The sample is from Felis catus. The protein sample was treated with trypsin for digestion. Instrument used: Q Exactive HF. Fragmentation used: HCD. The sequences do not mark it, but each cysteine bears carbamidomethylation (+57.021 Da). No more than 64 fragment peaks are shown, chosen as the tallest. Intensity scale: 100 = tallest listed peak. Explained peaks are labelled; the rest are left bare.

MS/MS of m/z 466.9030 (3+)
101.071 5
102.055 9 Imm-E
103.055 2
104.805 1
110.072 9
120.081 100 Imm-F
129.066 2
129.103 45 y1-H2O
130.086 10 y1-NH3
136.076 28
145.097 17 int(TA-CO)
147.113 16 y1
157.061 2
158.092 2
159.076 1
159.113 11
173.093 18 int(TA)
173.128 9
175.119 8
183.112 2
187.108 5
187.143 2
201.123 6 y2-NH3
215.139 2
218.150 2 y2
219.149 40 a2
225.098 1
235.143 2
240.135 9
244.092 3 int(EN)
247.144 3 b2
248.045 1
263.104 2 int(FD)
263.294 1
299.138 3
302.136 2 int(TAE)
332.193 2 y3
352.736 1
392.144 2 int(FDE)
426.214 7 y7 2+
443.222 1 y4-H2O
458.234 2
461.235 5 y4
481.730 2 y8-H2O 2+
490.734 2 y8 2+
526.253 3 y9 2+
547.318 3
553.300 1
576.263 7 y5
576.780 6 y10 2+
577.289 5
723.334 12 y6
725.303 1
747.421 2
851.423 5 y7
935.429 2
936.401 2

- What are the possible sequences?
  1. FVTAEKFDENAK (confidence 99%)

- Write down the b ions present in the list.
  b2.

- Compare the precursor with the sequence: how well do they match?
  Compared with the calculated m/z (466.9015), the error amounts to +3.2 ppm.

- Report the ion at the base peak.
  Assignment for m/z 120.081: Imm-F, i.e. the immonium ion of phenylalanine.